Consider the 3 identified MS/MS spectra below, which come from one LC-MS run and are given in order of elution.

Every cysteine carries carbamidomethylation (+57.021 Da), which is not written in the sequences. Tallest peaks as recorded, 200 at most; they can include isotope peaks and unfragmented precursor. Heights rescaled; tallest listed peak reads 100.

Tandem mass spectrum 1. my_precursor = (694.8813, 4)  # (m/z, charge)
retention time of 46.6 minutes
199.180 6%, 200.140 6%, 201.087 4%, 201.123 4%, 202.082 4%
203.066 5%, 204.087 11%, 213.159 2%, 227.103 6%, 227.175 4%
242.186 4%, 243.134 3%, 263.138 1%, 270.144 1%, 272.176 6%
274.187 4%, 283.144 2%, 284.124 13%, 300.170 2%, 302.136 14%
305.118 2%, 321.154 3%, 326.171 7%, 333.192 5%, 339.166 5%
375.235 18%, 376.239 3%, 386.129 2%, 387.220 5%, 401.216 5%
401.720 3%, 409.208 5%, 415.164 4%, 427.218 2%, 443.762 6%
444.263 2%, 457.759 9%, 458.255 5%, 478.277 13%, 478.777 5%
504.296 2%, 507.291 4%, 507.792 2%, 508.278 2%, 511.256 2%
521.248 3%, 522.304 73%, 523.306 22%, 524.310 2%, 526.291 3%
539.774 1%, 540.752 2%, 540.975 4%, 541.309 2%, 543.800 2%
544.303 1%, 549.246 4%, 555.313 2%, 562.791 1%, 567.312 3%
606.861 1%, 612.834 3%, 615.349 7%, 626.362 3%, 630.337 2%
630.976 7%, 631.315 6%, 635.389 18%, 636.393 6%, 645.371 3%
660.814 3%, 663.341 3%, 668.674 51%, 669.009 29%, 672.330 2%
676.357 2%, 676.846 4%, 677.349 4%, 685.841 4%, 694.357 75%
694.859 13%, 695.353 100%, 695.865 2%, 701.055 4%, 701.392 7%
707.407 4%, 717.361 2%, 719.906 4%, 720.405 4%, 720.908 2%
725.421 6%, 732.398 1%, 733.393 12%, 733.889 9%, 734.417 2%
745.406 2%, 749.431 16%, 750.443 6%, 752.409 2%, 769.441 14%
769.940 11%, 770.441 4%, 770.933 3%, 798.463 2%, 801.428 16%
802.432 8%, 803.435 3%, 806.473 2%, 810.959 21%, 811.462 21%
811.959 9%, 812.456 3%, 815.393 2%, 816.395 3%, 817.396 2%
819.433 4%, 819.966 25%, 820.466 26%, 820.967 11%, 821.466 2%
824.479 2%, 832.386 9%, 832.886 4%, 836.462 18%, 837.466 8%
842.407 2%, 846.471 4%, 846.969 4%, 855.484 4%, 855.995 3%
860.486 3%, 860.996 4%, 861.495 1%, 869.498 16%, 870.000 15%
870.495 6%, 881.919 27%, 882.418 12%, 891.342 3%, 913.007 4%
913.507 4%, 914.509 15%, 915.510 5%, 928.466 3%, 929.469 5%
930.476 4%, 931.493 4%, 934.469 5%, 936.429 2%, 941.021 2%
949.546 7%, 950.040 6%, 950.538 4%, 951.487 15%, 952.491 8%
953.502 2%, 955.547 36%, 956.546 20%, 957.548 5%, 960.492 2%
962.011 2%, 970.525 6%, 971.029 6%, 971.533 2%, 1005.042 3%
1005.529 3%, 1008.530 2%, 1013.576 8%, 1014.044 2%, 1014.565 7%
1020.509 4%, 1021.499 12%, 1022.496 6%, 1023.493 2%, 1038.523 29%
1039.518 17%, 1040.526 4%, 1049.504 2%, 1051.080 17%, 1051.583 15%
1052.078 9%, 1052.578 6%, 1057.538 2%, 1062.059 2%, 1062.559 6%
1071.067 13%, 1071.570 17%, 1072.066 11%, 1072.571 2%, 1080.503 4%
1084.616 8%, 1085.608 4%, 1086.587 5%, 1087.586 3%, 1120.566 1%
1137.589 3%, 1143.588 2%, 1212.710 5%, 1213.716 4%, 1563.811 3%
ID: KKGETAWIVAKPEVTVSDSNIFTVR at M+1, 99%
Calculated monoisotopic mass: 2774.4967 Da
Backbone bonds with an ion: 17 of 24
From protein: Ig-like domain-containing protein (PSYICH_LOCUS13804, A0A9P0GKQ7)
Location: 393-417
Residues whose order the peaks leave open: K1-A6, P12-E13, V24-R25
Fragment matches: 200.140 = internal AK | 201.123 = internal VT | 202.082 = internal SN | 203.066 = internal SD | 213.159 = internal IV | 227.103 = internal PE | 272.176 = internal WI-28 | 274.187 = y2 | 284.124 = internal ETA-18 | 300.170 = internal WI | 302.136 = internal ETA | 326.171 = internal PEV | 375.235 = y3 | 376.239 = y3 isotope | 401.216 = b7(2+) | 401.720 = b7(2+) isotope | 427.218 = internal PEVT | 457.759 = b8(2+) | 504.296 = y4-18 | 507.291 = b9(2+) | 507.792 = b9(2+) isotope | 511.256 = y9-17(2+) | 522.304 = y4 | 523.306 = y4 isotope | 524.310 = y4 2nd isotope | 526.291 = internal PEVTV | 606.861 = b11(2+) | 615.349 = b6 | 635.389 = y5 | 636.393 = y5 isotope | 719.906 = b13(2+) | 720.405 = b13(2+) isotope | 720.908 = b13(2+) 2nd isotope | 732.398 = y6-17 | 749.431 = y6 | 769.441 = b14(2+) | 769.940 = b14(2+) isotope | 770.441 = b14(2+) 2nd isotope | 801.428 = b7 | 802.432 = b7 isotope | 803.435 = b7 2nd isotope | 810.959 = b15-18(2+) | 811.462 = b15-18(2+) isotope | 811.959 = b15-18(2+) 2nd isotope | 812.456 = b15-18(2+) 3rd isotope | 819.433 = y7-17 | 819.966 = b15(2+) | 820.466 = b15(2+) isotope | 820.967 = b15(2+) 2nd isotope | 821.466 = b15(2+) 3rd isotope | 836.462 = y7 | 837.466 = y7 isotope | 860.486 = b16-18(2+) | 869.498 = b16(2+) | 870.000 = b16(2+) isotope | 870.495 = b16(2+) 2nd isotope | 913.007 = b17(2+) | 913.507 = b17(2+) isotope | 914.509 = b8 | 915.510 = b8 isotope | 934.469 = y8-17 | 951.487 = y8 | 952.491 = y8 isotope | 953.502 = y8 2nd isotope | 962.011 = b18-17(2+) | 970.525 = b18(2+) | 971.029 = b18(2+) isotope | 971.533 = b18(2+) 2nd isotope | 1005.042 = b19-18(2+) | 1005.529 = b19-17(2+) | 1013.576 = b9 | 1014.044 = b19(2+) | 1020.509 = y9-18 | 1021.499 = y9-17 | 1022.496 = y9-17 isotope | 1023.493 = y9-17 2nd isotope | 1038.523 = y9 | 1039.518 = y9 isotope | 1040.526 = y9 2nd isotope | 1062.059 = b20-18(2+) | 1062.559 = b20-17(2+) | 1071.067 = b20(2+) | 1071.570 = b20(2+) isotope | 1072.066 = b20(2+) 2nd isotope | 1072.571 = b20(2+) 3rd isotope | 1084.616 = b10 | 1120.566 = y10-17 | 1137.589 = y10 | 1212.710 = b11 | 1213.716 = b11 isotope | 1563.811 = y14

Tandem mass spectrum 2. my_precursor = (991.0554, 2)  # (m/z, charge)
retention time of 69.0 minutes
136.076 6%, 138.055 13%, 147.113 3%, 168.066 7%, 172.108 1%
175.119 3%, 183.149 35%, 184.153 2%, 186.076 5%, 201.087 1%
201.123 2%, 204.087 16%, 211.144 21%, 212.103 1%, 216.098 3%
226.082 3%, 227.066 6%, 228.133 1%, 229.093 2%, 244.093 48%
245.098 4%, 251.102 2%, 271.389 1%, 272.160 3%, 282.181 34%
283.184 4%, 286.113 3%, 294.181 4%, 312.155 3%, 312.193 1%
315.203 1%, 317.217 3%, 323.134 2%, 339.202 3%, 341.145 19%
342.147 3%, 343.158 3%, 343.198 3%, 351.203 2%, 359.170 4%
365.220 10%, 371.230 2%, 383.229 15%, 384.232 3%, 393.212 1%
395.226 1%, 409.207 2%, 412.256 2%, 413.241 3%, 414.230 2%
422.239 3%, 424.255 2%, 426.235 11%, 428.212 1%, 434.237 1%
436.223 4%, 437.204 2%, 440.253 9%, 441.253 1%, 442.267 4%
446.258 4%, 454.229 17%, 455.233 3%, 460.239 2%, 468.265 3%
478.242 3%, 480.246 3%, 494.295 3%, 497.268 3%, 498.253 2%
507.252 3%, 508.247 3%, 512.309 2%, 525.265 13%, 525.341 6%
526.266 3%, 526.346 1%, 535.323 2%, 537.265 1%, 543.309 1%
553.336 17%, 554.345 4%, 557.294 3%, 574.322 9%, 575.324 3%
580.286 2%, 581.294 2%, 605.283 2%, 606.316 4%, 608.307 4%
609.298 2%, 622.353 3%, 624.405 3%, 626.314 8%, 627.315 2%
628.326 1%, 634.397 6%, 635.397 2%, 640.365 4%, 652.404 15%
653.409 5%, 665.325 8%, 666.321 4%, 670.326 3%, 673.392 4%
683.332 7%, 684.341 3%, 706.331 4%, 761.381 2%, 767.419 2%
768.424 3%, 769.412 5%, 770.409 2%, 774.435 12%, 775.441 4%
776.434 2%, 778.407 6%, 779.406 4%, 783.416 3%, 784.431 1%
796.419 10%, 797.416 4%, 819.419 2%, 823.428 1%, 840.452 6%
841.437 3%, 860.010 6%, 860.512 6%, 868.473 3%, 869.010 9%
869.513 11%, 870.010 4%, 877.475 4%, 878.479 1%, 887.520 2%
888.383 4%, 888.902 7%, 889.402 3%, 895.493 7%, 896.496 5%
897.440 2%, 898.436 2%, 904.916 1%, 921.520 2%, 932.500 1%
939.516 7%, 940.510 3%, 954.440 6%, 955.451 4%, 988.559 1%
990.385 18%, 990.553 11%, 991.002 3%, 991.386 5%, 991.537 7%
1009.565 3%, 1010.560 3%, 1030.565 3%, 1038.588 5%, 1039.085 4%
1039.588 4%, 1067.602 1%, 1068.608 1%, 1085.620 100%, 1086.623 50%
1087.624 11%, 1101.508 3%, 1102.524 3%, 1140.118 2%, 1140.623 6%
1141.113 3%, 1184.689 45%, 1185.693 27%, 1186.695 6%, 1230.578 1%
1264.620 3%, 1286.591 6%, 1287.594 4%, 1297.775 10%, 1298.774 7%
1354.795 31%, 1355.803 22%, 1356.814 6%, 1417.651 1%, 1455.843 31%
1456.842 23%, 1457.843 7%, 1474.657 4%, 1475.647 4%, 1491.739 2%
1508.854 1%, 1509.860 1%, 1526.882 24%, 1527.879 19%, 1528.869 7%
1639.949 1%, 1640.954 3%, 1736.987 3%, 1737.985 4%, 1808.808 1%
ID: DQPIATGIVPTITVQEAVK at M+1, 99%
Calculated monoisotopic mass: 1979.0939 Da
Backbone bonds with an ion: 16 of 18
From protein: Uncharacterized protein (PSYICH_LOCUS9767, A0A9P0D0B8)
Residues whose order the peaks leave open: D1-Q2, A17-V18
Fragment matches: 147.113 = y1 | 183.149 = internal PI-28 | 184.153 = internal PI-28 isotope | 201.087 = internal EA | 201.123 = internal TV | 211.144 = internal PI | 216.098 = a2 | 226.082 = b2-18 | 227.066 = b2-17 | 228.133 = internal VQ | 244.093 = b2 | 245.098 = b2 isotope | 272.160 = internal TGI | 282.181 = internal PIA | 283.184 = internal PIA isotope | 294.181 = internal PTI-18 | 312.193 = internal PTI | 317.217 = y3 | 323.134 = b3-18 | 339.202 = internal QPI | 341.145 = b3 | 342.147 = b3 isotope | 343.198 = internal IATG | 371.230 = internal TGIV | 383.229 = internal PIAT | 384.232 = internal PIAT isotope | 413.241 = internal PTIT | 426.235 = a4 | 428.212 = internal VQEA | 436.223 = b4-18 | 437.204 = b4-17 | 440.253 = internal PIATG | 441.253 = internal PIATG isotope | 442.267 = internal ITVQ | 446.258 = y4 | 454.229 = b4 | 455.233 = b4 isotope | 497.268 = a5 | 507.252 = b5-18 | 512.309 = internal PTITV | 525.265 = b5 | 526.266 = b5 isotope | 543.309 = y10(2+) | 553.336 = internal PIATGI | 557.294 = y5-17 | 574.322 = y5 | 575.324 = y5 isotope | 608.307 = b6-18 | 626.314 = b6 | 627.315 = b6 isotope | 640.365 = internal PTITVQ | 665.325 = b7-18 | 673.392 = y6 | 683.332 = b7 | 684.341 = b7 isotope | 768.424 = a8 | 774.435 = y7 | 775.441 = y7 isotope | 778.407 = b8-18 | 779.406 = b8-18 isotope | 796.419 = b8 | 797.416 = b8 isotope | 860.010 = y17-18(2+) | 860.512 = y17-18(2+) isotope | 869.010 = y17(2+) | 869.513 = y8-18 | 877.475 = b9-18 | 878.479 = b9-18 isotope | 887.520 = y8 | 895.493 = b9 | 896.496 = b9 isotope | 988.559 = y9 | 990.553 = parent(2+) | 1067.602 = y10-18 | 1068.608 = y10-18 isotope | 1085.620 = y10 | 1086.623 = y10 isotope | 1087.624 = y10 2nd isotope | 1184.689 = y11 | 1185.693 = y11 isotope | 1186.695 = y11 2nd isotope | 1297.775 = y12 | 1298.774 = y12 isotope | 1354.795 = y13 | 1355.803 = y13 isotope | 1356.814 = y13 2nd isotope | 1455.843 = y14 | 1456.842 = y14 isotope | 1457.843 = y14 2nd isotope | 1509.860 = y15-17 | 1526.882 = y15 | 1527.879 = y15 isotope | 1639.949 = y16 | 1640.954 = y16 isotope

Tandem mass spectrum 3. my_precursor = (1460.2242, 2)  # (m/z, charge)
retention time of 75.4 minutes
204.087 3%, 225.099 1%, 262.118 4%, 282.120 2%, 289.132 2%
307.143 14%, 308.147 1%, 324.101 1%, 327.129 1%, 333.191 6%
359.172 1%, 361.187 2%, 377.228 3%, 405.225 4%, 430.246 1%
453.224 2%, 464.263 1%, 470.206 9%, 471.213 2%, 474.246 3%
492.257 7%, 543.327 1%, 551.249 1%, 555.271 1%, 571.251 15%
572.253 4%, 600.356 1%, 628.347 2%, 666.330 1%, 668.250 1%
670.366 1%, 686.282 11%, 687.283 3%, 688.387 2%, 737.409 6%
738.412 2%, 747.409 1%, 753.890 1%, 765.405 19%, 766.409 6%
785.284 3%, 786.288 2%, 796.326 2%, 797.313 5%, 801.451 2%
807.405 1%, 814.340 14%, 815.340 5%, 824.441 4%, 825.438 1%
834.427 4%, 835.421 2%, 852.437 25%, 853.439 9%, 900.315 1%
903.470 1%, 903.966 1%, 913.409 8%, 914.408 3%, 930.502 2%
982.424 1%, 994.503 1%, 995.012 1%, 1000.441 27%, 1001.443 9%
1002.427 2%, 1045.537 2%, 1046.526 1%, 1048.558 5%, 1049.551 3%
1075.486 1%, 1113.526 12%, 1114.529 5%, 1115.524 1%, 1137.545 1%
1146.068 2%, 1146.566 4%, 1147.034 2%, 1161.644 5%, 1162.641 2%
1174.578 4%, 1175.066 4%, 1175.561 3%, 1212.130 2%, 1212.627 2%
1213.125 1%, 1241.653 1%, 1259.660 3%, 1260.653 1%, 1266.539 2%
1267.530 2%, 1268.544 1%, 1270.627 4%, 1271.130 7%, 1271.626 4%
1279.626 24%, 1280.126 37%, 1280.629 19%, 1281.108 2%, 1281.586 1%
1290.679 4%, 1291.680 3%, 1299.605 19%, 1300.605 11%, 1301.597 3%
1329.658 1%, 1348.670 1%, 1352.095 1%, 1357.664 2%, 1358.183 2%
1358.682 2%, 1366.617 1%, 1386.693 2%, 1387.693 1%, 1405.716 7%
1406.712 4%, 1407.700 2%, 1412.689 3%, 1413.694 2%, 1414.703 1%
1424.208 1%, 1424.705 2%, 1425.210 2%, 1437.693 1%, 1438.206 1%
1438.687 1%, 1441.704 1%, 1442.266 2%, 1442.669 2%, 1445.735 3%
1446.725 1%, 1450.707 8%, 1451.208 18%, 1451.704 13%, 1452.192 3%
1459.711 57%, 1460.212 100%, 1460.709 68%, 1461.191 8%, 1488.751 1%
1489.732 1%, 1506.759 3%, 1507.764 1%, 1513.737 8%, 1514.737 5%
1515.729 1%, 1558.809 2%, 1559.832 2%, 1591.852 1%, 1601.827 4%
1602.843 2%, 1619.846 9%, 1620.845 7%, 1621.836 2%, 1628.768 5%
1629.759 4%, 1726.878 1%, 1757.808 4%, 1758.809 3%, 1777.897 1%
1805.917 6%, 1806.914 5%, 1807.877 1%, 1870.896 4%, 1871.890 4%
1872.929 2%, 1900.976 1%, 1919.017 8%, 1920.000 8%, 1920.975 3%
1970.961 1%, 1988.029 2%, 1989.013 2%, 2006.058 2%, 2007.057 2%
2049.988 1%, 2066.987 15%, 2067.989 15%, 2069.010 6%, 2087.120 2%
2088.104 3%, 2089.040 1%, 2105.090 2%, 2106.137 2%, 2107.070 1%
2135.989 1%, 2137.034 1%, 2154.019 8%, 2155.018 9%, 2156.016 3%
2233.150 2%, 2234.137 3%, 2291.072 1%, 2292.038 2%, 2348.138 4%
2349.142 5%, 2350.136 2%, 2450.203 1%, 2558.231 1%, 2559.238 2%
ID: FGGVPLGHSPVLEDTIWLSVQDTYCK at M+1, 99%
Calculated monoisotopic mass: 2917.4320 Da
Backbone bonds with an ion: 22 of 25
From protein: Mitochondrial 3-ketoacyl-coa thiolase (PSYICH_LOCUS5255, A0A9P0CS18)
Location: 136-161
Residues whose order the peaks leave open: F1-G2, P5-L6, P10-V11
Fragment matches: 225.099 = internal HS | 262.118 = b3 | 282.120 = internal GHS | 289.132 = y2-18 | 307.143 = y2 | 308.147 = y2 isotope | 324.101 = internal YC | 333.191 = a4 | 361.187 = b4 | 405.225 = internal PLGH | 470.206 = y3 | 471.213 = y3 isotope | 492.257 = internal PLGHS | 571.251 = y4 | 572.253 = y4 isotope | 628.347 = b7 | 686.282 = y5 | 687.283 = y5 isotope | 737.409 = a8 | 738.412 = a8 isotope | 753.890 = b15(2+) | 765.405 = b8 | 766.409 = b8 isotope | 796.326 = y6-18 | 797.313 = y6-17 | 814.340 = y6 | 815.340 = y6 isotope | 824.441 = a9 | 825.438 = a9 isotope | 834.427 = b9-18 | 852.437 = b9 | 853.439 = b9 isotope | 903.470 = b17(2+) | 903.966 = b17(2+) isotope | 913.409 = y7 | 914.408 = y7 isotope | 982.424 = y8-18 | 994.503 = b19-18(2+) | 995.012 = b19-18(2+) isotope | 1000.441 = y8 | 1001.443 = y8 isotope | 1048.558 = b11 | 1113.526 = y9 | 1114.529 = y9 isotope | 1115.524 = y9 2nd isotope | 1137.545 = y19-17(2+) | 1146.068 = y19(2+) | 1146.566 = y19(2+) isotope | 1161.644 = b12 | 1162.641 = b12 isotope | 1270.627 = y22-18(2+) | 1271.130 = y22-18(2+) isotope | 1271.626 = y22-18(2+) 2nd isotope | 1279.626 = y22(2+) | 1280.126 = y22(2+) isotope | 1280.629 = y22(2+) 2nd isotope | 1281.586 = y10-18 | 1290.679 = b13 | 1291.680 = b13 isotope | 1299.605 = y10 | 1300.605 = y10 isotope | 1301.597 = y10 2nd isotope | 1348.670 = y24-18(2+) | 1357.664 = y24(2+) | 1386.693 = b25(2+) | 1405.716 = b14 | 1406.712 = b14 isotope | 1412.689 = y11 | 1413.694 = y11 isotope | 1414.703 = y11 2nd isotope | 1450.707 = parent-18(2+) | 1451.208 = parent-17(2+) | 1451.704 = parent-17(2+) isotope | 1488.751 = b15-18 | 1506.759 = b15 | 1507.764 = b15 isotope | 1513.737 = y12 | 1514.737 = y12 isotope | 1515.729 = y12 2nd isotope | 1591.852 = a16 | 1601.827 = b16-18 | 1602.843 = b16-18 isotope | 1619.846 = b16 | 1620.845 = b16 isotope | 1621.836 = b16 2nd isotope | 1628.768 = y13 | 1629.759 = y13 isotope | 1757.808 = y14 | 1758.809 = y14 isotope | 1805.917 = b17 | 1806.914 = b17 isotope | 1870.896 = y15 | 1871.890 = y15 isotope | 1900.976 = b18-18 | 1919.017 = b18 | 1988.029 = b19-18 | 2006.058 = b19 | 2007.057 = b19 isotope | 2049.988 = y17-17 | 2066.987 = y17 | 2067.989 = y17 isotope | 2069.010 = y17 2nd isotope | 2087.120 = b20-18 | 2105.090 = b20 | 2137.034 = y18-17 | 2154.019 = y18 | 2155.018 = y18 isotope | 2156.016 = y18 2nd isotope | 2233.150 = b21 | 2234.137 = b21 isotope | 2291.072 = y19 | 2348.138 = y20 | 2349.142 = y20 isotope | 2350.136 = y20 2nd isotope | 2558.231 = y22 | 2559.238 = y22 isotope

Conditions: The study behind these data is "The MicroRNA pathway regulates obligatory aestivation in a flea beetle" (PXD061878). Sample species: Psylliodes chrysocephalus. Recorded for this sample: material: whole body, adult females (pool of 4). The proteins had been digested by trypsin. Spectra from Q Exactive, fragmentation method HCD.